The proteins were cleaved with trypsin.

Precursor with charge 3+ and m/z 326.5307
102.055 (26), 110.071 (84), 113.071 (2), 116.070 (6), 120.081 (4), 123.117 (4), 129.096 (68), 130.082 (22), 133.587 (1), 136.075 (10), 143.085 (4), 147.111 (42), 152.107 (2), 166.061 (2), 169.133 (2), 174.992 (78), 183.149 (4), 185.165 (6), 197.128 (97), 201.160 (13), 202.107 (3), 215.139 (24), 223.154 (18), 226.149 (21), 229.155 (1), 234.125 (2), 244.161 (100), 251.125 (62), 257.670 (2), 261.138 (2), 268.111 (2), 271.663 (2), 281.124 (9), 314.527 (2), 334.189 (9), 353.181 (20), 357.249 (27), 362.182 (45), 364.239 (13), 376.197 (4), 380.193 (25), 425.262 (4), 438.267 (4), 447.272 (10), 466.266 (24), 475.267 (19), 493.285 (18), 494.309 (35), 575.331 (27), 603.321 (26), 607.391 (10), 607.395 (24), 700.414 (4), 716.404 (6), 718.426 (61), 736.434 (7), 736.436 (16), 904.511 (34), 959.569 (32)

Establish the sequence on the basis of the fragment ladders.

The precursor at m/z 326.5307, charge 3+, has a neutral mass of 976.570 Da.

Series: y; read from: C-terminus; start: water plus a proton (19.018):
y1 147.111: +128.093 = K
y2 244.161: +97.050 = P
y3 357.249: +113.088 = L/I
y4 494.309: +137.060 = H
y5 607.391: +113.082 = L/I
y6 736.436: +129.045 = E
Going from the last y ion to the whole peptide (MH+): 241.14 = possibly L/I + Q

These steps get as far as (241.14 Da)ELHLPK, leaving the gaps open. Read L as L or I.

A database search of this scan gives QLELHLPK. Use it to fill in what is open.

QL accounts for the 241.14 gap (calc. 241.143).
Its calculated mass is 976.571 Da, and the precursor gives 976.570.

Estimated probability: 0.99
Fragment annotation: 102.06 -> imm. E, 110.07 -> imm. H, 147.11 -> y_1, 244.16 -> y_2, 353.18 -> b_3-18, 357.25 -> y_3, 362.18 -> ELH-18 internal, 380.19 -> ELH internal, 425.26 -> y_7^2, 466.27 -> b_4-18, 494.31 -> y_4, 603.32 -> b_5-18, 607.39 -> y_5, 716.40 -> b_6-18, 718.43 -> y_6-18, 736.44 -> y_6